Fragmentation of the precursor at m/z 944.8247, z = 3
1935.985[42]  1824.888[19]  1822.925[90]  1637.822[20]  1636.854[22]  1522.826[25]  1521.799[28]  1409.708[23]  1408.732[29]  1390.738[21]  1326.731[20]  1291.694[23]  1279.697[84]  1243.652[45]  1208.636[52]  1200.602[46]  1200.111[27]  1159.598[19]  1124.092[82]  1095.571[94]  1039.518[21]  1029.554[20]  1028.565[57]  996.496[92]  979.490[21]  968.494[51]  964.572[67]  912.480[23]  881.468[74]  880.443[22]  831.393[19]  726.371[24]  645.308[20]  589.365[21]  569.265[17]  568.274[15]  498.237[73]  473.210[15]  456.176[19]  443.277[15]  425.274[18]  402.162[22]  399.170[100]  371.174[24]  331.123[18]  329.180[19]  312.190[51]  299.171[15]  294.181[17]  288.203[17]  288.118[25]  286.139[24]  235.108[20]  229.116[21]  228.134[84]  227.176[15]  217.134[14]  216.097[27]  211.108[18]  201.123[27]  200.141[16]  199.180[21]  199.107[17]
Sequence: LNTDAAPTILGEDLEALVDYENSKLK 99%
Chemical formula: C124H202N30O45
Calculated mass: 2831.4440 Da
Precursor error: +2.9 ppm
Backbone bonds with an ion: 15 of 25
Species: Dreissena polymorpha
Observed mass: 2831.452 Da
Fragment annotation: y9 (1095.571) | y8 (996.496) | y16 (1822.925) | b2 (228.134) | y11 (1279.697) | y20^2 (1124.092) | y7 (881.468) | y10 (1208.636) | internal-PTI (312.190) | y17^2 (968.494) | y23-H2O^2 (1243.652) | y17 (1935.985) | y12 (1408.732) | y13 (1521.799) | internal-NT (216.097) | internal-DL-CO (201.123) | internal-TDA (288.118) | b9-NH3 (880.443) | y14 (1636.854) | internal-NTDA (402.162) | y12-H2O (1390.738) | internal-IL-CO (199.180) | internal-DL (229.116) | y8-NH3 (979.490) | y5 (589.365) | b3 (329.180) | y21^2 (1159.598) | b2-NH3 (211.108) | internal-PTIL (425.274) | internal-NTD (331.123) | internal-PTI-H2O (294.181) | b6-NH3 (569.265) | internal-PT (199.107) | a2 (200.141) | b6-H2O (568.274) | internal-IL (227.176)

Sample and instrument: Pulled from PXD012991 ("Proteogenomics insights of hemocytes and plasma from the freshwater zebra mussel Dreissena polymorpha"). The biological material was derived from Dreissena polymorpha. Proteins run briefly into SDS-PAGE, excised as a single band, trypsin digested; peptides analysed by LC-MS/MS on a Q Exactive HF. Protease used: trypsin.